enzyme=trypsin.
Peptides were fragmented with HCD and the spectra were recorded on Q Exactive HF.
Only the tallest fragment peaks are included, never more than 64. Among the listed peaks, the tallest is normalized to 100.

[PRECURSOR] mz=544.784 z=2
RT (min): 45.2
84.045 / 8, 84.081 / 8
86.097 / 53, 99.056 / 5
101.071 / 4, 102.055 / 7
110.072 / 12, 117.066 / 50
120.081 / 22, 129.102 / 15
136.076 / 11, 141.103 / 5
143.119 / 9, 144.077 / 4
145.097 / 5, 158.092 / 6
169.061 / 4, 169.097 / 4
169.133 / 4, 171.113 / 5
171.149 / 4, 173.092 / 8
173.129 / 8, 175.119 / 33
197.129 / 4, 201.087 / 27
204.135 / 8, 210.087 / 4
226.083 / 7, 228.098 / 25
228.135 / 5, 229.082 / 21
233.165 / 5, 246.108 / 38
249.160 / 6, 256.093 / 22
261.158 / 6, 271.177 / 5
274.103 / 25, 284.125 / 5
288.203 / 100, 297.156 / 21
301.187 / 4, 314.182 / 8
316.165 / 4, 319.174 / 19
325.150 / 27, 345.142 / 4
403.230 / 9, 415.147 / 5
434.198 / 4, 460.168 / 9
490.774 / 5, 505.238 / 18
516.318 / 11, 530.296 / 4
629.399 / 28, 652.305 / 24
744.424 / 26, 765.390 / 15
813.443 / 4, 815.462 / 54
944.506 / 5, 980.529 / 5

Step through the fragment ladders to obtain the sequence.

Given a precursor m/z of 544.784 and a charge of 2+, the neutral mass equals 1087.553 Da.

From the C-terminus, the y series, with water plus one proton (19.018) as its origin:
y1 175.119: +156.101 = R
y2 288.203: +113.084 = L/I
y3 403.230: +115.027 = D
y4 516.318: +113.088 = L/I
y5 629.399: +113.081 = L/I
y6 744.424: +115.025 = D
y7 815.462: +71.038 = A
y8 944.506: +129.044 = E
Mass difference, last y ion to MH+: 144.05 = S with the terminal +57.02

Series: b; read from: N-terminus; start: a proton (1.007):
b2 274.103: +273.096 = perhaps C(+57.02) + L/I, or S + W (order unknown)
b3 345.142: +71.039 = A
b4 460.168: +115.026 = D

The matched peptide is (cam)-SEADLLDIR, calculated mass 1087.551 Da. Caveat: nothing in these steps tells L from I.

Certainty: highly likely, 85%
Labelled peaks:
m/z 84.045: imm(E-H2O)
m/z 86.097: imm(L/I)
m/z 102.055: imm(E)
m/z 117.066: a1
m/z 158.092: y1-NH3
m/z 173.092: internal-EA-CO
m/z 175.119: y1
m/z 201.087: internal-EA
m/z 246.108: a2
m/z 256.093: b2-H2O
m/z 271.177: y2-NH3
m/z 274.103: b2
m/z 288.203: y2
m/z 345.142: b3
m/z 403.230: y3
m/z 460.168: b4
m/z 516.318: y4
m/z 629.399: y5
m/z 744.424: y6
m/z 815.462: y7
m/z 944.506: y8